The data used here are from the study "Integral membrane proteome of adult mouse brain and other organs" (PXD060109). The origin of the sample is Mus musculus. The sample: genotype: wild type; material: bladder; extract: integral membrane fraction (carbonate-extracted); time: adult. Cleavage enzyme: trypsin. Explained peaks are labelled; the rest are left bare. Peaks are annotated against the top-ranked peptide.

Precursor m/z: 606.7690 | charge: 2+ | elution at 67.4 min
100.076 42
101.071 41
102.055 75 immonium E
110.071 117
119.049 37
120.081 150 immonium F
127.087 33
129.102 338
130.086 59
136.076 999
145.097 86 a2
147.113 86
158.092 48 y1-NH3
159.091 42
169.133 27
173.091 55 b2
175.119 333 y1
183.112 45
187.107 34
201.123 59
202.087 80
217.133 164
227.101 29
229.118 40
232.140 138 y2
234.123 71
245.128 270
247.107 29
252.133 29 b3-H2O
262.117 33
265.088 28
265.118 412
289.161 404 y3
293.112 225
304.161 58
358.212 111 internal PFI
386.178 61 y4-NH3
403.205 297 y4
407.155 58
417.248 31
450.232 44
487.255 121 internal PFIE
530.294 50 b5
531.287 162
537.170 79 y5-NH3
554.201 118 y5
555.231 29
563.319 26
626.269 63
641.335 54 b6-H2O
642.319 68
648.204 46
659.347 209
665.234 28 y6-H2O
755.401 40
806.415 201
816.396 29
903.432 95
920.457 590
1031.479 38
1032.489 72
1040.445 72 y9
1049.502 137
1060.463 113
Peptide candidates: {"ATPFIEC(triox)NGGR": "90%"}
Modified residues: trioxidation on C7; Formula: C49H77N15O19S; Precursor error: -0.5 ppm; Intensity explained: 30%; Cleavages seen: 7 of 10; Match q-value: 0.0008; Measured neutral mass: 1211.523 Da; Order not fixed by the main ion series: A1-T2, P3-I5